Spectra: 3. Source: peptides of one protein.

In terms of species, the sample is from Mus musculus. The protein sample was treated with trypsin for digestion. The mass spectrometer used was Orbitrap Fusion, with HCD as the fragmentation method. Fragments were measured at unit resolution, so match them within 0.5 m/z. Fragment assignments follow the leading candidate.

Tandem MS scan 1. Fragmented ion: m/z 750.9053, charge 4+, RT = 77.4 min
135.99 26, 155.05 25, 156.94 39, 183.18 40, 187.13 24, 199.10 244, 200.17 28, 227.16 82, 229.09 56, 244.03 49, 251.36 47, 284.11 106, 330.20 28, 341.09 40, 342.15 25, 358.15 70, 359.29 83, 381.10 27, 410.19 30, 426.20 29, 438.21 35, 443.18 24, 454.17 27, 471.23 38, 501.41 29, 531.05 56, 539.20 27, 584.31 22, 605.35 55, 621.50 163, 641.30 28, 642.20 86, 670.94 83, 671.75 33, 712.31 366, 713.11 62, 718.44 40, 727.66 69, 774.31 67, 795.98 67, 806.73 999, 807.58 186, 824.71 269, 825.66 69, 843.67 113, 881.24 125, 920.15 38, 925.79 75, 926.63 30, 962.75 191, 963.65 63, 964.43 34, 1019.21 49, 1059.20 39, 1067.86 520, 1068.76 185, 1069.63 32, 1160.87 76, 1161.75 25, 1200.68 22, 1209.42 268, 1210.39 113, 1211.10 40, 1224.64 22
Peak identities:
y23^3+ 806.73
y20^2+ 1067.86
y20^3+ 712.31
y16^2+ 824.71
y23^2+ 1209.42
a2 199.10
y18^2+ 962.75
y12^2+ 621.50
y17^2+ 881.24
y24-H2O^3+ 843.67
b3 284.11
y18^3+ 642.20
y6^2+ 359.29
y13^2+ 670.94
b2 227.16
y22^2+ 1160.87
y14^2+ 727.66
y15^2+ 795.98
y19^2+ 1019.21
y4^2+ 251.36
b5-NH3 438.21
y4 501.41
Y immonium 135.99
b6 584.31
y12-NH3 1224.64
Match: ILGGNEPGEPIYIGHIVPLGAADTDGRLR (confidence 0.99)

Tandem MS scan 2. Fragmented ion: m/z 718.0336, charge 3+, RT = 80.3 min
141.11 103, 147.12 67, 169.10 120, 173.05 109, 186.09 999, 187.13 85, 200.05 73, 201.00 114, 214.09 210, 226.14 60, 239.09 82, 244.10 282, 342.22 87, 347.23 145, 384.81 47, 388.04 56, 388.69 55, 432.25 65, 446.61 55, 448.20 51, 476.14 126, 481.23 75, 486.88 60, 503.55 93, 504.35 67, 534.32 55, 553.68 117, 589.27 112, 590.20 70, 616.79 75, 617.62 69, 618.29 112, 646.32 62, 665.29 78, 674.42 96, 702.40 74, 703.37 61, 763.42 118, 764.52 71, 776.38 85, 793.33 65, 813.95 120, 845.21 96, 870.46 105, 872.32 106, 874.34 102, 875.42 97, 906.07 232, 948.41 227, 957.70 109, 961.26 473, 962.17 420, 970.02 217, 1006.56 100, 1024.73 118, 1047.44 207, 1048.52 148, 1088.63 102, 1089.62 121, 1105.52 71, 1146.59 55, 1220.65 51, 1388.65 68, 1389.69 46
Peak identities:
a2 186.09
y17-H2O^2+ or y17-NH3^2+ 961.26
y2 244.10
y16^2+ 906.07
y8 948.41
y17^2+ 970.02
b2 214.09
y9 1047.44
y9 iso1 1048.52
y3 347.23
y4 476.14
y14^2+ 813.95
y13^2+ 763.42
b10^2+ 553.68
y5 589.27
y15^2+ 870.46
b9 1006.56
b3 342.22
y4^2+ 239.09
y6 702.40
b10 1105.52
y12 1388.65
y1 147.12
y2-H2O 226.14
y10 1146.59
y12 iso1 1389.69
Match: NVQALTHNQVVDMLIECPK (confidence 0.99)

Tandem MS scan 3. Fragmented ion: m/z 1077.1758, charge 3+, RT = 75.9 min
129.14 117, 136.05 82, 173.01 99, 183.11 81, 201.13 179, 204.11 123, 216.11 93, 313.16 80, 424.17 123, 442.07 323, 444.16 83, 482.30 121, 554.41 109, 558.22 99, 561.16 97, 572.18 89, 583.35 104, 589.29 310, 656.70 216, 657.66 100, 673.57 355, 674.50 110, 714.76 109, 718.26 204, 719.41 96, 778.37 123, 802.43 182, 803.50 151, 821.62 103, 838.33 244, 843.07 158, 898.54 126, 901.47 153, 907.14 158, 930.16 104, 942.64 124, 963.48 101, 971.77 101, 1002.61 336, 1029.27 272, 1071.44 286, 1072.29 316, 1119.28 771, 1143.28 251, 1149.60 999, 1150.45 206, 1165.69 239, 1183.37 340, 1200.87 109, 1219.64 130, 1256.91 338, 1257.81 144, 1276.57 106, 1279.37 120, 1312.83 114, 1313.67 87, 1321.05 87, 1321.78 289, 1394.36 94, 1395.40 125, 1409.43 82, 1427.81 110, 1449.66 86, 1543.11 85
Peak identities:
y20^2+ 1119.28
y6 673.57
y21^2+ 1183.37
y22^2+ 1256.91
y9 1002.61
b4 442.07
b5 589.29
precursor-H2O^3+ 1071.44
y22^3+ or b15^2+ 838.33
y10 1165.69
b6 718.26
y7 802.43
y2-NH3 201.13
y14^2+ 843.07
y15^2+ 907.14
y8 901.47
y16^2+ 942.64
y13^2+ 778.37
b4-H2O 424.17
b22^2+ 1279.37
y1-H2O 129.14
y11 or y23-NH3^2+ 1312.83
y12 1427.81
y6 iso1 674.50
y10^2+ 583.35
y24^3+ 930.16
b6 iso1 719.41
b5-NH3 572.18
y23^2+ 1321.05
Y immonium 136.05
Match: (pyro)-QDSQFEFKGPQAAQEQDFYTVELERGAK (confidence 0.99)

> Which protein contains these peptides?
Membrane-associated guanylate kinase, WW and PDZ domain-containing protein 1 (Magi1, Q6RHR9).

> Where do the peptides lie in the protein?
NVQALTHNQVVDMLIECPK (685-703), ILGGNEPGEPIYIGHIVPLGAADTDGRLR (847-875), QDSQFEFKGPQAAQEQDFYTVELERGAK (1113-1140).

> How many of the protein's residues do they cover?
covered=76; length=1471 residues; coverage=5%